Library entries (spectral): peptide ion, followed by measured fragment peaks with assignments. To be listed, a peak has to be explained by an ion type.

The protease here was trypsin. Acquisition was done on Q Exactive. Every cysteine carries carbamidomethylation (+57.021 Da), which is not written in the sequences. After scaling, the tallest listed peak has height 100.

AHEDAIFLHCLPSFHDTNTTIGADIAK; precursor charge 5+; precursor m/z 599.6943
574.320 [100] y6
687.404 [58] y7
209.104 [39] b2
2188.990 [27] b19-H2O
1194.536 [25] b10
897.448 [20] b8
1307.623 [19] b11
637.293 [17] b6
218.150 [17] y2
784.366 [16] b7
357.177 [14] int(IGAD)
244.093 [12] int(GAD)
524.211 [12] b5
1473.689 [11] b13-H2O
446.261 [10] y4
331.235 [10] y3
1034.505 [10] b9
2105.944 [9] b18
338.146 [9] b3
517.299 [7] y5
Confidence: 99%